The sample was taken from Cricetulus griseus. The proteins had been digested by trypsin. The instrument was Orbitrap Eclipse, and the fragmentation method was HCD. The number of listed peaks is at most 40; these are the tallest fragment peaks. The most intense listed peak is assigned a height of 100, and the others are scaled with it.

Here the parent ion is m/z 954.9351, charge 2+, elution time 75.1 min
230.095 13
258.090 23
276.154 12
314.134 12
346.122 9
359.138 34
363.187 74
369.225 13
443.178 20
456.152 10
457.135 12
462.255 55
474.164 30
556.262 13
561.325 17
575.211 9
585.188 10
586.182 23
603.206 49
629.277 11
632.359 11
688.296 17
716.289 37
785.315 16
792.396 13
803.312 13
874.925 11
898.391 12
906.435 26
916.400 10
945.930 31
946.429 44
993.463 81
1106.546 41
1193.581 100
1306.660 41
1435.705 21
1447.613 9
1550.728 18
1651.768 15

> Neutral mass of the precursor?
1907.856 Da, i.e. (m/z − 1.00728) × 2.

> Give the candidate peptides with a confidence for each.
#1 C(cam)PTDELSLSNC(cam)AVVSEK (0.99)

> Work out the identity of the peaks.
{"y11": 1193.58, "y9": 993.46, "y3": 363.19, "y4": 462.26, "b5": 603.21, "precursor-NH3 2+": 946.43, "y10": 1106.55, "y12": 1306.66, "b6": 716.29, "b3": 359.14, "precursor-H2O 2+": 945.93, "b4": 474.16, "y8": 906.44, "b2": 258.09, "y13": 1435.71, "internal PTDE": 443.18, "y14": 1550.73, "a6": 688.30, "y5": 561.33, "b7-H2O": 785.32, "y15": 1651.77, "a2": 230.10, "y7": 792.40, "internal PTDEL": 556.26, "y2": 276.15, "internal PTD": 314.13, "b8-H2O": 898.39, "y16 2+": 874.93, "y6": 632.36, "b4-H2O": 456.15, "b8": 916.40, "a5": 575.21, "internal TDE": 346.12, "b13": 1447.61}

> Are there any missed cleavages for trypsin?
Missed cleavages: none.

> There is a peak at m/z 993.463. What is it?
The identity of the m/z 993.463 peak is y9: the last 9 residues (SNCAVVSEK), charge 1+.